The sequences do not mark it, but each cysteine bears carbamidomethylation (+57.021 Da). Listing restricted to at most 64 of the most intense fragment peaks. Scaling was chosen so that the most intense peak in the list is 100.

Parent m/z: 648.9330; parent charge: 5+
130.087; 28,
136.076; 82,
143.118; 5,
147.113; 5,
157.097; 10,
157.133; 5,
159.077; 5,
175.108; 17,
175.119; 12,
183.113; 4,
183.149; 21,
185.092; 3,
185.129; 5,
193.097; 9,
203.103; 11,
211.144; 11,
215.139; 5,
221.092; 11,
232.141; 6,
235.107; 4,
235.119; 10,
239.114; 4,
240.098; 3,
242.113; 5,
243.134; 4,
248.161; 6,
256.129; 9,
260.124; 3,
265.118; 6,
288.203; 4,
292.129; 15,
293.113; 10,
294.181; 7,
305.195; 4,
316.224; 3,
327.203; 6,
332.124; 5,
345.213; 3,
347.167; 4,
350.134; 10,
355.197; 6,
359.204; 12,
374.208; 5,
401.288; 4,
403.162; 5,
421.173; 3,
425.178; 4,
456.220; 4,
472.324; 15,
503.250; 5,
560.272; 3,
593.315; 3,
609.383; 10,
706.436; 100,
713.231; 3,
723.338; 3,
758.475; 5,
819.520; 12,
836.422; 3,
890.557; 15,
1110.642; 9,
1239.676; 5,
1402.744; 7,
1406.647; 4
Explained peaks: no ion series assigned
Putative peptide: unassigned
Observed mass: 3239.629 Da

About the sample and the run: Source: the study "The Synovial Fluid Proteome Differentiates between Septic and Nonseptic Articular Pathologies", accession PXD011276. Organism(s): Equus caballus. Conditions of this sample: material: synovial fluid; health: osteochondrosis; extract: ProteoMiner low-abundance protein enrichment, on-bead tryptic digest. Proteins were proteolysed with trypsin. The peptides were measured on Q Exactive.